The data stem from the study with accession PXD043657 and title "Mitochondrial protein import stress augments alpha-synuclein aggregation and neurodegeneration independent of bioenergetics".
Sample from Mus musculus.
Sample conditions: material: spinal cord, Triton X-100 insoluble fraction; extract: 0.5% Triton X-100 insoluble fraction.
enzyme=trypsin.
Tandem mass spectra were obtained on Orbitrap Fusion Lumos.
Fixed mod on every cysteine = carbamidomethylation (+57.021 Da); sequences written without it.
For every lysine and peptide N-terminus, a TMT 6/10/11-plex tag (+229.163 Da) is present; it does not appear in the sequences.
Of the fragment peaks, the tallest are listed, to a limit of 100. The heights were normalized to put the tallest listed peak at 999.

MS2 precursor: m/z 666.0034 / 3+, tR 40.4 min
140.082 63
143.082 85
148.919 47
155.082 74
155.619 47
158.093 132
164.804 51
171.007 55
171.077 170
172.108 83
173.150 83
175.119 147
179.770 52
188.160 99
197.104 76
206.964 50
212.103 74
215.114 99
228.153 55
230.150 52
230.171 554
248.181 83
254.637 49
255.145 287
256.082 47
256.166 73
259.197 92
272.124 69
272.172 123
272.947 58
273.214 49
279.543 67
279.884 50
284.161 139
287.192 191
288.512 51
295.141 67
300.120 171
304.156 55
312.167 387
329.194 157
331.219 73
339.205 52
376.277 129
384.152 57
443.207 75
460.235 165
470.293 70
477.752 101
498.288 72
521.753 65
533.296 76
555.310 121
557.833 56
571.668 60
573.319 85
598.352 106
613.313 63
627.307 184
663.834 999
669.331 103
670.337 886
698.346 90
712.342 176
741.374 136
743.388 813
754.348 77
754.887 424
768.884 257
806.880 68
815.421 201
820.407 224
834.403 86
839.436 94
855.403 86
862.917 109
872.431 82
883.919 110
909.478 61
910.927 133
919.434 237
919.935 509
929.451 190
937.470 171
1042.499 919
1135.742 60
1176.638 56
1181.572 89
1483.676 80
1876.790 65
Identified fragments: 175.12 = y1, 272.17 = y2, 329.19 = y3, 460.24 = y4, 573.32 = y5, 743.39 = y7, 872.43 = y8, 929.45 = y9, 1042.50 = y10, 521.75 = y10++, 663.83 = y13++, 806.88 = y16++, 855.40 = y17++, 287.19 = b1, 498.29 = b3, 555.31 = b4, 670.34 = b5, 741.37 = b6, 477.75 = b8++, 627.31 = b11++, 712.34 = b13++, 768.88 = b14++, 834.40 = b15++, 862.92 = b16++, 158.09 = y1-NH3, 255.15 = y2-NH3, 312.17 = y3-NH3, 443.21 = y4-NH3, 613.31 = y6-NH3, 1181.57 = y11-NH3, 937.47 = b8-NH3, 259.20 = a1, 470.29 = a3, 143.08 = internal-P(+15.99)G-CO, 155.08 = internal-GP, 171.08 = internal-P(+15.99)G, 212.10 = internal-PN, 284.16 = internal-P(+15.99)GL, 300.12 = internal-P(+15.99)GE, 384.15 = internal-PNGD, 230.17 = whole tag
Proposed peptide: GPNGDAGRP(+15.99)GEP(+15.99)GLMGPR (moderate)
Observed mass: 1994.988 Da